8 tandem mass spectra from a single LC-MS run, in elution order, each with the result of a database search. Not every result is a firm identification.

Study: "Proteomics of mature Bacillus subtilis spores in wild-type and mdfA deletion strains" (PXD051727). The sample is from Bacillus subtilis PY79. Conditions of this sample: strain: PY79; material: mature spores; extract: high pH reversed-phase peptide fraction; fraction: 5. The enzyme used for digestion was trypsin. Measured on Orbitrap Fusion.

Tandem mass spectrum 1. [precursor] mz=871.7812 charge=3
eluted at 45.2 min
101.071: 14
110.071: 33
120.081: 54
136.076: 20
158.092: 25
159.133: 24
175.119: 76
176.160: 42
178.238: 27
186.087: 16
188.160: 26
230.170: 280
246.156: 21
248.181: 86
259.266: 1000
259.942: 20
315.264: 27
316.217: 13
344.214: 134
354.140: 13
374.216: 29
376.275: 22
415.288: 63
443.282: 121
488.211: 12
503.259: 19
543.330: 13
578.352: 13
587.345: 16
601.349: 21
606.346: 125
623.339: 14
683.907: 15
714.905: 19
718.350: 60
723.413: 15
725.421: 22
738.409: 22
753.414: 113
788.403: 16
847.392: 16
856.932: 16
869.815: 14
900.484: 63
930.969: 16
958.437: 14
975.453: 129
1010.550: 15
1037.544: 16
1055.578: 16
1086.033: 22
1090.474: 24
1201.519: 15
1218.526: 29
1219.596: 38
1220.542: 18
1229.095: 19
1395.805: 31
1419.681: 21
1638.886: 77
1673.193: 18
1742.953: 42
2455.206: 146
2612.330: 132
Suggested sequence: [TMT6plex]-NVYFFHK[TMT6plex]QDQETNEQAR at M+1
Assignment confidence: 99%
Molecular formula: C110[13C]8H176N30[15N]2O35
Taxon: Bacillus subtilis
Neutral mass: 2612.322 Da (M+1 peak)
Assigned peaks: imm Q at 101.07 | imm H at 110.07 | imm F at 120.08 | imm Y at 136.08 | y1-NH3+ at 158.09 | y1+ at 175.12 | tag ion at 230.17 | y2+ at 246.16 | a1+ at 316.22 | b1+ at 344.21 | y3+ at 374.22 | a2+ at 415.29 | b2+ at 443.28 | y4+ at 503.26 | a3+ at 578.35 | int K[TMT6plex]QD at 601.35 | b3+ at 606.35 | y6+ at 718.35 | a4+ at 725.42 | int HK[TMT6plex]QD at 738.41 | b4+ at 753.41 | y11++ at 788.40 | y7+ at 847.39 | y12++ at 856.93 | b5+ at 900.48 | y8+ at 975.45 | b6+ at 1037.54 | y9+ at 1090.47 | y10-NH3+ at 1201.52 | y10+ at 1218.53 | parent+ at 2612.33

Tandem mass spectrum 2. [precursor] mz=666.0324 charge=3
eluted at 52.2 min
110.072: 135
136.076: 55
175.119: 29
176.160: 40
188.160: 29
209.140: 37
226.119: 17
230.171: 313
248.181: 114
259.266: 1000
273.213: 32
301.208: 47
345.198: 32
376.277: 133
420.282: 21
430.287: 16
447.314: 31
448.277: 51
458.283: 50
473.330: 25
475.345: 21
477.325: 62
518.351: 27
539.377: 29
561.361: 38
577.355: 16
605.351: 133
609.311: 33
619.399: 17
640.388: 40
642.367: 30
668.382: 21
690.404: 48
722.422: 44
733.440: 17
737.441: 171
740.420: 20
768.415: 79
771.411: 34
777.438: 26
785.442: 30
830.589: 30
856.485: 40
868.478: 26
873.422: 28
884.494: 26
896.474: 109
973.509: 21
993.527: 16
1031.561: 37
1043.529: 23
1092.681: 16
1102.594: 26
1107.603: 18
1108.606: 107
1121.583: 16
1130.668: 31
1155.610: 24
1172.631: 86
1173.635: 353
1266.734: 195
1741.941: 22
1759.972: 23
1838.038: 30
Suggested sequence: [TMT6plex]-DIFYQPQHPYTK[TMT6plex] at M+1
Assignment confidence: 99%
Molecular formula: C89[13C]8H141N19[15N]2O24
Taxon: Bacillus subtilis
Neutral mass: 1995.075 Da (M+1 peak)
Assigned peaks: imm H at 110.07 | imm Y at 136.08 | tag ion at 230.17 | b1+ at 345.20 | y1+ at 376.28 | a2+ at 430.29 | b2+ at 458.28 | y2+ at 477.33 | a3+ at 577.36 | b3+ at 605.35 | y3+ at 640.39 | y4+ at 737.44 | a4+ at 740.42 | b4+ at 768.42 | y5-H2O+ at 856.49 | a5+ at 868.48 | b5+ at 896.47 | b6+ at 993.53 | b7+ at 1121.58

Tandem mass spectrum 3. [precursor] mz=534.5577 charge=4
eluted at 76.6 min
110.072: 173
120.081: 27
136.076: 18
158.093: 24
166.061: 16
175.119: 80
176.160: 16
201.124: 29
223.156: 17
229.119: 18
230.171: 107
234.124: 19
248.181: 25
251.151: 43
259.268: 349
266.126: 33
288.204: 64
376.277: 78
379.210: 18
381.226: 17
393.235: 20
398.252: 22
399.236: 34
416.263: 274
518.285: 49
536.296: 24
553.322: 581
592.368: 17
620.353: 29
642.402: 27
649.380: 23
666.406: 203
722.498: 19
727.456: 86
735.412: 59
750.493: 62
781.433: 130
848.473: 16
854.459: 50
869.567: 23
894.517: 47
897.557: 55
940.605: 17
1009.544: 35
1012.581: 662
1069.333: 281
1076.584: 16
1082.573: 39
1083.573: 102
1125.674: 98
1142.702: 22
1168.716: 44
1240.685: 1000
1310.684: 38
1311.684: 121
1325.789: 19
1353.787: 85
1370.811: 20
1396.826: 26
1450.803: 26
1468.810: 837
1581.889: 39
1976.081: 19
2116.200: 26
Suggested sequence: [TMT6plex]-YK[TMT6plex]FDLDLDLHQLR at M+1
Assignment confidence: 99%
Molecular formula: C93[13C]8H158N22[15N]2O26
Taxon: Bacillus subtilis
Neutral mass: 2134.202 Da (M+1 peak)
Assigned peaks: imm H at 110.07 | imm F at 120.08 | imm Y at 136.08 | y1-NH3+ at 158.09 | y1+ at 175.12 | int DL-CO at 201.12 | int LH-CO at 223.16 | int DL at 229.12 | tag ion at 230.17 | int LH at 251.15 | int HQ at 266.13 | y2+ at 288.20 | int LHQ at 379.21 | b1+ at 393.24 | y3-H2O+ at 398.25 | y3-NH3+ at 399.24 | y3+ at 416.26 | y4-NH3+ at 536.30 | y4+ at 553.32 | y5-NH3+ at 649.38 | y5+ at 666.41 | a2+ at 722.50 | b2+ at 750.49 | y6+ at 781.43 | a3+ at 869.57 | y7+ at 894.52 | b3+ at 897.56 | y8+ at 1009.54 | b4+ at 1012.58 | b5+ at 1125.67 | a7+ at 1325.79 | b7+ at 1353.79 | b8-H2O+ at 1450.80 | b8+ at 1468.81 | b9+ at 1581.89

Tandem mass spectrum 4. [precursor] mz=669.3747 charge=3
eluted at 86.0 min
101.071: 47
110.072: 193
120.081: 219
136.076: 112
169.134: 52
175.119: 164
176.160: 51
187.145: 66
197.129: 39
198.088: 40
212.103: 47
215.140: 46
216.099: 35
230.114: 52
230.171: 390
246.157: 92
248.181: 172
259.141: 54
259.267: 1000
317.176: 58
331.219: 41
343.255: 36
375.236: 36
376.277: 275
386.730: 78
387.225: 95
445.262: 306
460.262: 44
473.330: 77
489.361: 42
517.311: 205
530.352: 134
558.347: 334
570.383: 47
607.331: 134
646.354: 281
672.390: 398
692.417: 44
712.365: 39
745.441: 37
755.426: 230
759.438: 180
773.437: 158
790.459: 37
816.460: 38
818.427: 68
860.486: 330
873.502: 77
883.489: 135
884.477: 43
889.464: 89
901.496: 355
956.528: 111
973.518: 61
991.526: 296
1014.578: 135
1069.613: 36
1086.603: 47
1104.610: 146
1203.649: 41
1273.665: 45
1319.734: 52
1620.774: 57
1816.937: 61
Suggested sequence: [TMT6plex]-TNINTQLMTIEAAVTR at M+1
Assignment confidence: 99%
Molecular formula: C82[13C]4H150N23[15N]O28S
Taxon: Bacillus subtilis
Neutral mass: 2005.102 Da (M+1 peak)
Assigned peaks: imm Q at 101.07 | y1+ at 175.12 | int TI-CO at 187.15 | int TI-H2O at 197.13 | int NT-H2O at 198.09 | int TQ-H2O at 212.10 | int TI at 215.14 | int NT at 216.10 | int TQ at 230.11 | tag ion at 230.17 | y2-NH3+ at 259.14 | b1+ at 331.22 | y3+ at 375.24 | b2+ at 445.26 | y5+ at 517.31 | a3+ at 530.35 | b3+ at 558.35 | y6+ at 646.35 | b4+ at 672.39 | a5+ at 745.44 | b5-H2O+ at 755.43 | y7+ at 759.44 | b5+ at 773.44 | y8+ at 860.49 | a6+ at 873.50 | b6-H2O+ at 883.49 | b6-NH3+ at 884.48 | b6+ at 901.50 | y9-H2O+ at 973.52 | y9+ at 991.53 | b7+ at 1014.58 | y10-H2O+ at 1086.60 | y10+ at 1104.61

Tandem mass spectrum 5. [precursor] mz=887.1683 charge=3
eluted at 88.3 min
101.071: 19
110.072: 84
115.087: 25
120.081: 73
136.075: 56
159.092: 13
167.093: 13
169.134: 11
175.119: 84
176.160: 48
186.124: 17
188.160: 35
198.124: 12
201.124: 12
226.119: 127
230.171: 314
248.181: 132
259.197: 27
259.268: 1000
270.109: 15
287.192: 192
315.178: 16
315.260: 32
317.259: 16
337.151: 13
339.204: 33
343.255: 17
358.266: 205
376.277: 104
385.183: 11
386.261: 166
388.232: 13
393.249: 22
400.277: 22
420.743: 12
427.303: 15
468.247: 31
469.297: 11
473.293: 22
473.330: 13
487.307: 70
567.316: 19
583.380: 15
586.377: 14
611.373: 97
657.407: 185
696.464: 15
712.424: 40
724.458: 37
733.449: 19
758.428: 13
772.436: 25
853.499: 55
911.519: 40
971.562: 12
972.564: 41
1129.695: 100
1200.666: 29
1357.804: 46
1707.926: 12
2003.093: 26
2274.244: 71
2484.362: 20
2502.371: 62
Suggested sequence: [TMT6plex]-GVPQIEVSFDIDK[TMT6plex]N[Deamidated]GIVNVR at M+1
Assignment confidence: 90%
Molecular formula: C113[13C]8H198N28[15N]2O36
Taxon: Bacillus subtilis
Neutral mass: 2658.483 Da (M+1 peak)
Assigned peaks: imm Q at 101.07 | imm F at 120.08 | y1+ at 175.12 | tag ion at 230.17 | a1+ at 259.20 | b1+ at 287.19 | int PQI at 339.20 | a2+ at 358.27 | b2+ at 386.26 | y3+ at 388.23 | int PQIE at 468.25 | int PQIEV at 567.32 | a4+ at 583.38 | int IDK[TMT6plex] at 586.38 | b4+ at 611.37 | y6+ at 657.41 | a5+ at 696.46 | b5+ at 724.46 | y7+ at 772.44 | b6+ at 853.50 | y8+ at 1129.70 | y10+ at 1357.80 | b19+ at 2484.36

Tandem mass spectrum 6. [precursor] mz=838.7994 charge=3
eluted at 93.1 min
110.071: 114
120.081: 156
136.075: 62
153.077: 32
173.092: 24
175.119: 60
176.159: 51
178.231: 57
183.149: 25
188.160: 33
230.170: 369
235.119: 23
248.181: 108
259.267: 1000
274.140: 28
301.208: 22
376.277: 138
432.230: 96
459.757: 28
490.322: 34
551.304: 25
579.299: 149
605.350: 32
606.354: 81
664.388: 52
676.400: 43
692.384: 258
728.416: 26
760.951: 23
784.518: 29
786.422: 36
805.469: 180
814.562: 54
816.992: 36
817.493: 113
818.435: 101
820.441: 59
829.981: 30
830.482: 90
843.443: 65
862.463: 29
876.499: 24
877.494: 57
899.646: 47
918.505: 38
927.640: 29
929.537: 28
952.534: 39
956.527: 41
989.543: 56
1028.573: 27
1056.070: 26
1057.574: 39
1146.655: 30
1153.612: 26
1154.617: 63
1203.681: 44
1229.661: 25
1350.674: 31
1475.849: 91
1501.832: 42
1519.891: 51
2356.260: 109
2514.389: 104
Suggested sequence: [TMT6plex]-ATPTNELTVGDVGFLTASIK[TMT6plex] and a sodium ion in place of a proton (+21.982 Da), position not fixed by the fragments
Assignment confidence: 40%
Neutral mass: 2513.376 Da
Assigned peaks: imm F at 120.08 | tag ion at 230.17 | b1+ at 301.21 | y1+ at 376.28 | b6+ at 843.44 | b7+ at 956.53 | b8+ at 1057.57 | b11+ at 1350.67 | parent+ at 2514.39

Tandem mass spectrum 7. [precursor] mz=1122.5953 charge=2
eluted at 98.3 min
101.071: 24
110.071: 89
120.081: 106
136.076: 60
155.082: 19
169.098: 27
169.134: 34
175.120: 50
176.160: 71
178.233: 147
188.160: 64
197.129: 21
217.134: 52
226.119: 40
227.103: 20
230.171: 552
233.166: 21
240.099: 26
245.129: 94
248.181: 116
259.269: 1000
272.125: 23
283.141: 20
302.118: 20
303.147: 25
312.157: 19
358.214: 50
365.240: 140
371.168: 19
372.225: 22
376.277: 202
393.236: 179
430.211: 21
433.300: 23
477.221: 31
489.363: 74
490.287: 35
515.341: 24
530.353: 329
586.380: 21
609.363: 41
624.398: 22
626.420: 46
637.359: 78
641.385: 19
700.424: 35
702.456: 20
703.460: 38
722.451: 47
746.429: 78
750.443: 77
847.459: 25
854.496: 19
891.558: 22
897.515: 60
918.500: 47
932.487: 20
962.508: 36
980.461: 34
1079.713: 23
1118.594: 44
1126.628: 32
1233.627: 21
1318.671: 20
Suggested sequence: [TMT6plex]-YPFLFIDGVTDSEPGK[TMT6plex] at M+1
Assignment confidence: 90%
Molecular formula: C100[13C]8H161N19[15N]2O30
Taxon: Bacillus subtilis
Neutral mass: 2243.176 Da (M+1 peak)
Assigned peaks: imm F at 120.08 | imm Y at 136.08 | tag ion at 230.17 | int DGV at 272.13 | int PFL at 358.21 | a1+ at 365.24 | y1+ at 376.28 | b1+ at 393.24 | y2+ at 433.30 | b2+ at 490.29 | y3+ at 530.35 | a3+ at 609.36 | b3+ at 637.36 | y4-H2O+ at 641.39 | a4+ at 722.45 | y5+ at 746.43 | b4+ at 750.44 | b5+ at 897.52 | y7+ at 962.51 | y9+ at 1118.59 | y10+ at 1233.63

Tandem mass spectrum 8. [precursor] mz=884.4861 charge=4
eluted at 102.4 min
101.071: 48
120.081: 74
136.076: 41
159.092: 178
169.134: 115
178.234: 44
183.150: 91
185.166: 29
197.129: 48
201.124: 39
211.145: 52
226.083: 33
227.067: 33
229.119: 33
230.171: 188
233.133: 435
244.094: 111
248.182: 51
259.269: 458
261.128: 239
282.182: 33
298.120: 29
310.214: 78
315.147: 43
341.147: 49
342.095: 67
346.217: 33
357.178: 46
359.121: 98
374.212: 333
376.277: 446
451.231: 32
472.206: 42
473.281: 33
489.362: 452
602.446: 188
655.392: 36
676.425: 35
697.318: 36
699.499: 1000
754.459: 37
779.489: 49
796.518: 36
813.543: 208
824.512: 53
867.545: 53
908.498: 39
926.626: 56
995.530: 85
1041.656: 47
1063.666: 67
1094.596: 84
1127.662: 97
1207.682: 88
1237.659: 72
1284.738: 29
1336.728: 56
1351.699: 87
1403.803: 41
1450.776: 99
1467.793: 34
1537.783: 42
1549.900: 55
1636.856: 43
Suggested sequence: M[Oxidation]IIVSGQLLRPQDIENWQIDQDLNPLLK[TMT6plex]
Assignment confidence: 90%
Molecular formula: C155[13C]4H261N40[15N]O47S
Taxon: Bacillus subtilis
Neutral mass: 3533.915 Da
Assigned peaks: imm Q at 101.07 | imm W at 159.09 | int PL-CO at 183.15 | b2-CH4SO+ at 197.13 | int DI-CO at 201.12 | int PL at 211.15 | int DI at 229.12 | tag ion at 230.17 | a2+ at 233.13 | int QD at 244.09 | b2+ at 261.13 | b3-CH4SO+ at 310.21 | int WQ at 315.15 | int PQD at 341.15 | a3+ at 346.22 | int QDI at 357.18 | int DQD at 359.12 | b3+ at 374.21 | y1+ at 376.28 | int DIEN at 472.21 | b4+ at 473.28 | y2+ at 489.36 | y3+ at 602.45 | int PQDIEN at 697.32 | y4+ at 699.50 | y5-NH3+ at 796.52 | y5+ at 813.54 | y6+ at 926.63 | y7+ at 1041.66 | b10-CH4SO+ at 1063.67 | b10+ at 1127.66 | b11-NH3+ at 1207.68 | y9+ at 1284.74 | b13-CH4SO+ at 1403.80 | b13-NH3+ at 1450.78 | b13+ at 1467.79